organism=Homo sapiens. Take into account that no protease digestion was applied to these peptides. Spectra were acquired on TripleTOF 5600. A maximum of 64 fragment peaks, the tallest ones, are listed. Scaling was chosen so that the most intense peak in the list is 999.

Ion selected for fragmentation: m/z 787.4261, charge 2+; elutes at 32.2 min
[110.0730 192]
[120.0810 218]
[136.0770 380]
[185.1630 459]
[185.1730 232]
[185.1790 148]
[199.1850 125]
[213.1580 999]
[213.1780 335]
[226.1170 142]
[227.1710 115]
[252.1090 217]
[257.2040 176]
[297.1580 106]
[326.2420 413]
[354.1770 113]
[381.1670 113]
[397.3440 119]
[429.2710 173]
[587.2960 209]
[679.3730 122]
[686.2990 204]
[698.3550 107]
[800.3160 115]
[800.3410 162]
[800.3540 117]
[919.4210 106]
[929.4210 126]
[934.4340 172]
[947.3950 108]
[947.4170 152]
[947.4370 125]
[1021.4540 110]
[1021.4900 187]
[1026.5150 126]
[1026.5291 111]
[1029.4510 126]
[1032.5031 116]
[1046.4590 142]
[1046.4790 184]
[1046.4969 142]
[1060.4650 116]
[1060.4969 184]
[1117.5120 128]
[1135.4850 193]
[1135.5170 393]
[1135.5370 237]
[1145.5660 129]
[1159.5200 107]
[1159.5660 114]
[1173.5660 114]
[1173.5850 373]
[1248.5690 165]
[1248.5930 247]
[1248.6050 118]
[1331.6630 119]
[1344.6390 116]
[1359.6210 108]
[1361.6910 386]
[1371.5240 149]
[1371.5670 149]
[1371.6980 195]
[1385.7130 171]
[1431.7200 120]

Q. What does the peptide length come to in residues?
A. The peptide is 14 residues long.

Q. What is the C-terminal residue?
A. Alanine (A).

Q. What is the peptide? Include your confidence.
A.
1. LVIINSFAEHNFVA: almost certain

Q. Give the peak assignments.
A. 110.0730 (H immonium); 120.0810 (F immonium); 185.1630 (a2); 213.1580 (b2); 326.2420 (b3); 587.2960 (y5); 934.4340 (y8); 1021.4900 (y9); 1117.5120 (y10-18); 1135.5170 (y10); 1248.6050 (y11); 1344.6390 (y12-17); 1361.6910 (y12); 1385.7130 (b12)